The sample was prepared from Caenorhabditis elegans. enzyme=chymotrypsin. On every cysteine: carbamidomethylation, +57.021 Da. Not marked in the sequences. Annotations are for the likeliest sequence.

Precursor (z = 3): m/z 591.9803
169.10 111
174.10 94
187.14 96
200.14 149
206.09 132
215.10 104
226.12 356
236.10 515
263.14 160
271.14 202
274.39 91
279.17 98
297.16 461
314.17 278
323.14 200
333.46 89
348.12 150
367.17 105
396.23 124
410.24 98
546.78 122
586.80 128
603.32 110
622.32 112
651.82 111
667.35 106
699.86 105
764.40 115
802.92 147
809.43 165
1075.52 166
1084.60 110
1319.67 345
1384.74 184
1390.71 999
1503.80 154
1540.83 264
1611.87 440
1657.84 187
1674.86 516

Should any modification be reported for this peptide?
No, there is none to report.

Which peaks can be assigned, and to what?
396.23 -> y6^2 | 546.78 -> y9^2 | 603.32 -> y10^2 | 1319.67 -> y11 | 1390.71 -> y12 | 1503.80 -> y13 | 809.43 -> y14^2 | 1674.86 -> y15 | 271.14 -> b3 | 1075.52 -> y9-NH3 | 651.82 -> y11-NH3^2 | 1657.84 -> y15-NH3

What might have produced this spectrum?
{"VGNIANLGEDEIRRAF": "secure"}

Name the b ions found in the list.
b3.

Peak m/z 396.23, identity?
The signal at m/z 396.23 corresponds to y6^2, namely the last 6 residues (EIRRAF), charge 2+.

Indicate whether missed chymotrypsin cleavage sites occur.
The chain stayed uncut after L7, which makes 1.